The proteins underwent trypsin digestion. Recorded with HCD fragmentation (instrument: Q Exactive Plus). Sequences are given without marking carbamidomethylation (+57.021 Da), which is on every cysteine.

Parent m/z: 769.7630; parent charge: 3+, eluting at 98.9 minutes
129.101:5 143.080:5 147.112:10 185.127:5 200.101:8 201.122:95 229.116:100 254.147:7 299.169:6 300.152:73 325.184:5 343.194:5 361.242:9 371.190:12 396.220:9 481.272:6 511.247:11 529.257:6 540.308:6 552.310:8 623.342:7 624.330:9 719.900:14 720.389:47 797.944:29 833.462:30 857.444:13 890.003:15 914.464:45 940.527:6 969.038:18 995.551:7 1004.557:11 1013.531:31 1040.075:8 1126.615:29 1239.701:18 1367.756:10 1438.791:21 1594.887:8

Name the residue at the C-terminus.
The residue is lysine (K).

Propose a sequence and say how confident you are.
- DLAAGTLAGVAQLLVGHPFDTIK (prob. 99%)

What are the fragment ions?
129.10 → y(1)-H2O
143.08 → int. AA
147.11 → y(1)
185.13 → int. LA
200.10 → int. AQ
201.12 → a(2)
229.12 → b(2)
299.17 → int. VAQ
300.15 → b(3)
343.19 → a(4)
361.24 → y(3)
371.19 → b(4)
511.25 → b(6)-H2O
529.26 → b(6)
624.33 → b(7)-H2O
719.90 → y(13)++
720.39 → y(6)
797.94 → y(15)++
833.46 → y(16)++
857.44 → y(7)
890.00 → y(17)++
914.46 → y(8)
940.53 → y(18)++
969.04 → y(19)++
995.55 → y(20)-H2O++
1004.56 → y(20)++
1013.53 → y(9)
1040.08 → y(21)++
1126.62 → y(10)
1239.70 → y(11)
1367.76 → y(12)
1438.79 → y(13)
1594.89 → y(15)

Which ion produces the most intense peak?
The signal at m/z 229.116 corresponds to b(2), namely the first 2 residues (DL), charge 1+.

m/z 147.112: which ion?
It is y(1) at m/z 147.112: the last residue (K), charge 1+.

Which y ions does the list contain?
y1, y3, y6, y7, y8, y9, y10, y11, y12, y13, y15, y16, y17, y18, y19, y20 and y21.